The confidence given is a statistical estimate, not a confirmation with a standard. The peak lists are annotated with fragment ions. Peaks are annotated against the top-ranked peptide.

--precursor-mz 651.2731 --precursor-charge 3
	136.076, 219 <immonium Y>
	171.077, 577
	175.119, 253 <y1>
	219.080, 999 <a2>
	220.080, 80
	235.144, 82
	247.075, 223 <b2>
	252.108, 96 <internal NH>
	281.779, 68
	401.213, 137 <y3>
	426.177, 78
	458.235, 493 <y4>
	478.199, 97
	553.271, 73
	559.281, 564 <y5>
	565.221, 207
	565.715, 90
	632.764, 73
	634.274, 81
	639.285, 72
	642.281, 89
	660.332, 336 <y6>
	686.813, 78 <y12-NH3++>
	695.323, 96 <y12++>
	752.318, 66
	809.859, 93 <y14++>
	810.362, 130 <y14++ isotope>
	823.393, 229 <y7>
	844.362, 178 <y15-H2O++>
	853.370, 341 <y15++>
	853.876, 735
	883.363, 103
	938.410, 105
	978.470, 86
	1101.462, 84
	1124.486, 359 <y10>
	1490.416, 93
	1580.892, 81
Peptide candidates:
1. DMSDNHKGEDYTTGPER (prob. 99%)
Modified residues: none
Monoisotopic mass: 1950.8014 Da
Error: -2.0 ppm
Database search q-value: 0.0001

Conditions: Species listed for the study: Leishmania tarentolae and Trypanosoma cruzi cruzi. Digestion enzyme: trypsin. MS/MS acquired on Q Exactive.